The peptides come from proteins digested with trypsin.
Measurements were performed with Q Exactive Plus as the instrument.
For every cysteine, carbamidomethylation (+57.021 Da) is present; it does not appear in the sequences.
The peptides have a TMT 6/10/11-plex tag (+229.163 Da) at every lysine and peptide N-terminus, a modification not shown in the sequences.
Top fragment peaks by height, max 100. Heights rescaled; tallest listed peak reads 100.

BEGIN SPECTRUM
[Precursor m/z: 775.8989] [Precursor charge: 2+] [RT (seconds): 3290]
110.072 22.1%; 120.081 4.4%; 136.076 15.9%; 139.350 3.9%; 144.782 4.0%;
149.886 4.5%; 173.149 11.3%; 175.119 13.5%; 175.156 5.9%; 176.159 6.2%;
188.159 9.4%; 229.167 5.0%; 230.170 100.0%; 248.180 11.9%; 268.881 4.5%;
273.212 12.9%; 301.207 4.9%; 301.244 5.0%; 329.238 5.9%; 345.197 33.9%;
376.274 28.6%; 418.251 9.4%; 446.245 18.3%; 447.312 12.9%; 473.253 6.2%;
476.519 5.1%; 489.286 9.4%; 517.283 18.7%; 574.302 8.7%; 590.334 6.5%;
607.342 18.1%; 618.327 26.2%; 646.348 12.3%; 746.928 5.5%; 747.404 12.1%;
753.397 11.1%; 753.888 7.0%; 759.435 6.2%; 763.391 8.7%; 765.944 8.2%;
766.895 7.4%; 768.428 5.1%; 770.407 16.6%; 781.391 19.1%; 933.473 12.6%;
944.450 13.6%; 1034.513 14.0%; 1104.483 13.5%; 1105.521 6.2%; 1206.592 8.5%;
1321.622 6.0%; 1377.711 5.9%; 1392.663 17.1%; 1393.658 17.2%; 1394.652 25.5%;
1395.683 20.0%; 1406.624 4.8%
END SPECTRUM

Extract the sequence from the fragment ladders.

Given a precursor m/z of 775.8989 and a charge of 2+, the neutral mass equals 1549.783 Da.

y series from the C-terminal end, starting value H2O + H+ (19.018):
y1 376.274: +357.256 = K(+229.16)
y2 447.312: +71.038 = A
y3 607.342: +160.030 = C(+57.02)
y4 770.407: +163.065 = Y
y5 933.473: +163.066 = Y
y6 1034.513: +101.040 = T
y8 1206.592: +172.079 = perhaps A + T (order unknown)
Interval from the last y ion to the full peptide (MH+): 344.20 = D with the terminal +229.16

b ions, from the N-terminus, starting at a proton (1.007):
b1 345.197: +344.190 = D with the terminal +229.16
b2 446.245: +101.048 = T
b3 517.283: +71.038 = A
b4 618.327: +101.044 = T
b5 781.391: +163.064 = Y
b6 944.450: +163.059 = Y
b7 1104.483: +160.033 = C(+57.02)
Whole peptide (MH+, less water) minus the last b ion: 428.30 = perhaps A + K(+229.16) (order unknown)

The peptide that matches is DTATYYCAK, with a calculated mass of 1549.785 Da.

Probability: 0.99
Ion assignments: intact tag = 230.170; b1 = 345.197; y1 = 376.274; b4 = 618.327; b5 = 781.391; b3 = 517.283; b2 = 446.245; y3 = 607.342; y4 = 770.407; imm(Y) = 136.076; y6 = 1034.513; b6 = 944.450; b7 = 1104.483; y2 = 447.312; y5 = 933.473; a5 = 753.397; a2 = 418.251; a3 = 489.286; b5-18 = 763.391; y8 = 1206.592; prec-18^2 = 766.895; a4 = 590.334